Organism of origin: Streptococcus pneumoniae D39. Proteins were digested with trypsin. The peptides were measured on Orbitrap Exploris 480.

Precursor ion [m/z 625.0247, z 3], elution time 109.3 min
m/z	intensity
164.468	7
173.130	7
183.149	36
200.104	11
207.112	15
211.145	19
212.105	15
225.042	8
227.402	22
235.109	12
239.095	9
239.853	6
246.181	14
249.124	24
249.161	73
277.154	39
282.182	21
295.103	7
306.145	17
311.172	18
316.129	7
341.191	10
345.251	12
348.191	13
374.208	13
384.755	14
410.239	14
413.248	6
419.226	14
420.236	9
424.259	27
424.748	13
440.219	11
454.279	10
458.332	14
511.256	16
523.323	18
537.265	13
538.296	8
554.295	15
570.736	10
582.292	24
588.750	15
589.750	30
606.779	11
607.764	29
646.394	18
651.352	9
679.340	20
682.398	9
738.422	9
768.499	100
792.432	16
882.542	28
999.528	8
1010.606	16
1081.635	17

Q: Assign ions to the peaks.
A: 246.181 -> y2 +VK; 345.251 -> y3 +V; 173.130 -> y3^2+; 458.332 -> y4 +L; 768.499 -> y7 +PNV; 384.755 -> y7^2+; 882.542 -> y8 +N; 1010.606 -> y9 +Q; 1081.635 -> y10 +A; 646.394 -> y12^2+ +PI; 277.154 -> b2 +YL; 440.219 -> b3 +Y; 511.256 -> b4 +A; 582.292 -> b5 +A; 679.340 -> b6 +P; 792.432 -> b7 +I; 249.161 -> a2; 554.295 -> a5; 651.352 -> a6; 183.149 -> internal PI-28; 200.104 -> internal AQ; 207.112 -> internal YA-28; 211.145 -> internal PI; 212.105 -> internal NP; 235.109 -> internal YA; 282.182 -> internal API; 306.145 -> internal YAA; 311.172 -> internal PNV; 348.191 -> internal LYA; 410.239 -> internal PIAQ; 424.259 -> internal PNVL; 523.323 -> internal PNVLV

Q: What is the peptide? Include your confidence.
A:
1) YLYAAPIAQNPNVLVVK (almost certain)

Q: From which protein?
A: ABC transporter, substrate-binding protein (SPD_0150, A0A0H2ZR50), residues 115 to 131.

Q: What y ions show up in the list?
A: y2, y3, y4, y7, y8, y9, y10 and y12.

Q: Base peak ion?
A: m/z 768.499 is assigned as y7, that is, the last 7 residues (PNVLVVK), charge 1+.

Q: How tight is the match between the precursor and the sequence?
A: The calculated m/z comes out at 625.0242, for an error of +0.7 ppm.